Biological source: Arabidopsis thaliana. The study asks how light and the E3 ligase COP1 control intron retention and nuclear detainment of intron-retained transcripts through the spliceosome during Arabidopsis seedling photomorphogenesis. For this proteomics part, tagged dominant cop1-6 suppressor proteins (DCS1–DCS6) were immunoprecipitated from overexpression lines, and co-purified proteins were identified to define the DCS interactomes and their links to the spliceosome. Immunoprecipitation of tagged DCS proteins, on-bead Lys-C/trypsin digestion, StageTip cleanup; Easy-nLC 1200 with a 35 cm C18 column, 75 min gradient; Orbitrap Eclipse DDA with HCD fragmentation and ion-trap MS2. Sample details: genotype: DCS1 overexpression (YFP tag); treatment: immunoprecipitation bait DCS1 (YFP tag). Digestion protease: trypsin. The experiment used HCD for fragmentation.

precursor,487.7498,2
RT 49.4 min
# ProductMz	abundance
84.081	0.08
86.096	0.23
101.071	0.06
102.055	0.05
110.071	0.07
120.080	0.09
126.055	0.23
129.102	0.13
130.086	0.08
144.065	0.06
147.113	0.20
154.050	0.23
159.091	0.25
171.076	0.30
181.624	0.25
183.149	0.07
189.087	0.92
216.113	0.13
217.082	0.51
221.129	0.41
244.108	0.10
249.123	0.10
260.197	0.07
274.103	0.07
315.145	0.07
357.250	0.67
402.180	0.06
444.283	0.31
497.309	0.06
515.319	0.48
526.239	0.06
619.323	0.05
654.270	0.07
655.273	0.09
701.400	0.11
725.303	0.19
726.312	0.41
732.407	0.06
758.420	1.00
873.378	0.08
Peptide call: SEGWASPLK (secure, 99%)
Elemental formula: C44H67N11O14 | Share of listed intensity explained: 66% | Observed mass: 973.485 Da | Order not shown by the fragments: S1-E2
Annotated peaks: immonium K-NH3 at 84.081, immonium L/I at 86.096, immonium E at 102.055, y1-H2O at 129.102, y1-NH3 at 130.086, y1 at 147.113, immonium W at 159.091, a2 at 189.087, int. GW-CO at 216.113, b2 at 217.082, int. GW at 244.108, y2 at 260.197, b3 at 274.103, int. GWA at 315.145, y3 at 357.250, int. GWAS at 402.180, y4 at 444.283, y5-H2O at 497.309, y5 at 515.319, y6 at 701.400, y7 at 758.420